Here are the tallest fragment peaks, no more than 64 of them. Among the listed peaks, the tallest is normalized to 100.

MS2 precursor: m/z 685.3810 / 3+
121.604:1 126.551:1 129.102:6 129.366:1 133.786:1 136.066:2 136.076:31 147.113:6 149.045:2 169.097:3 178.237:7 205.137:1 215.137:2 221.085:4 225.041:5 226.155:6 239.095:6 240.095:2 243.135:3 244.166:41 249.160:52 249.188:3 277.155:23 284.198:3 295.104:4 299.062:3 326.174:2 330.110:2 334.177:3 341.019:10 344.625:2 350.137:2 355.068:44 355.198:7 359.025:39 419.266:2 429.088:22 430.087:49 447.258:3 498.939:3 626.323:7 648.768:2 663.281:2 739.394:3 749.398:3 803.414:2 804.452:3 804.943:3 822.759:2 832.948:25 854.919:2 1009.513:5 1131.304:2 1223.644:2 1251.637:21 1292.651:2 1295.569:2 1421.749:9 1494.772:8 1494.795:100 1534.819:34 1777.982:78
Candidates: {"YILGLPATNERPATALEPK": "90%"}
PTMs: none
Theoretical neutral mass: 2053.1208 Da
Error: +0.2 ppm
Bonds covered: 7 of 18
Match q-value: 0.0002
Protein: Uncharacterized protein LOC113505506 (LOC113505506, A0A7E5WTC1)
Location: 1002-1020
Neutral mass: 2053.121 Da
Fragment annotation:
121.604 1 unknown
126.551 1 unknown
129.102 6 y1-H2O
129.366 1 unknown
133.786 1 unknown
136.066 2 unknown
136.076 31 Y immonium
147.113 6 y1
149.045 2 unknown
169.097 3 PA internal
178.237 7 unknown
205.137 1 unknown
215.137 2 LE-CO internal
221.085 4 unknown
225.041 5 unknown
226.155 6 y2-H2O
239.095 6 unknown
240.095 2 unknown
243.135 3 LE internal
244.166 41 y2
249.160 52 a2
249.188 3 unknown
277.155 23 b2
284.198 3 ILG internal
295.104 4 unknown
299.062 3 unknown
326.174 2 unknown
330.110 2 unknown
334.177 3 unknown
341.019 10 unknown
344.625 2 unknown
350.137 2 unknown
355.068 44 unknown
355.198 7 y3-H2O
359.025 39 unknown
419.266 2 a4
429.088 22 unknown
430.087 49 unknown
447.258 3 b4
498.939 3 unknown
626.323 7 unknown
648.768 2 unknown
663.281 2 unknown
739.394 3 y14-NH3++
749.398 3 b14++
803.414 2 unknown
804.452 3 y15++
804.943 3 unknown
822.759 2 unknown
832.948 25 y16++
854.919 2 unknown
1009.513 5 unknown
1131.304 2 unknown
1223.644 2 unknown
1251.637 21 unknown
1292.651 2 unknown
1295.569 2 unknown
1421.749 9 unknown
1494.772 8 unknown
1494.795 100 y14
1534.819 34 unknown
1777.982 78 y17

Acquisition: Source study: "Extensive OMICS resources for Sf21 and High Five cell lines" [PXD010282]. Species in the dataset: Spodoptera frugiperda and Trichoplusia ni. Sample conditions: strain: High Five; material: cells; extract: tryptic peptides, high pH reversed-phase prefractionated; method: MaxQuant Andromeda peak list, HCD FTMS. Digestion enzyme: trypsin. Peaks come from MaxQuant's processed lists, in which most multiply charged fragments are given as 1+.